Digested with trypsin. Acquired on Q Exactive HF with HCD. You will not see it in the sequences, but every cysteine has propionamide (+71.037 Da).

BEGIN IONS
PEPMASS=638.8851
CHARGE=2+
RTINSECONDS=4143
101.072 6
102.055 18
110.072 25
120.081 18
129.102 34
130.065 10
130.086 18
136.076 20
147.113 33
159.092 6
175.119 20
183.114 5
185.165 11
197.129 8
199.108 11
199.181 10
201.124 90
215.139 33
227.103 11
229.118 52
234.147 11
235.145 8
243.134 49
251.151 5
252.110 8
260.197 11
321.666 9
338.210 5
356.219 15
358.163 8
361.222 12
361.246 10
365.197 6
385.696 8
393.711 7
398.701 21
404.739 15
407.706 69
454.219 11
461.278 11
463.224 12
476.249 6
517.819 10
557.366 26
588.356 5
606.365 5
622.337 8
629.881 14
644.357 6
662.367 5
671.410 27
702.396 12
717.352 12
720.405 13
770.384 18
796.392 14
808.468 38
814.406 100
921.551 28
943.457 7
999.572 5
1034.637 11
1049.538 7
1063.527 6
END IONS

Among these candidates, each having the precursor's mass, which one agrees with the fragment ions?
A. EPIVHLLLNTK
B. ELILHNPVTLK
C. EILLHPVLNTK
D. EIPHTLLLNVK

Option B, ELILHNPVTLK.

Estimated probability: 0.99
Fragment matches:
a1: 102.055
imm H: 110.072
y1-H2O: 129.102
y1-NH3: 130.086
y1: 147.113
a2: 215.139
b2: 243.134
y2: 260.197
b3-H2O: 338.210
b3: 356.219
y3: 361.246
y7^2: 404.739
y8^2: 461.278
y9^2: 517.819
y5: 557.366
b5-H2O: 588.356
b5: 606.365
parent-H2O^2: 629.881
y6: 671.410
b6-H2O: 702.396
b6: 720.405
y7: 808.468
y8: 921.551
b9-H2O: 999.572
y9: 1034.637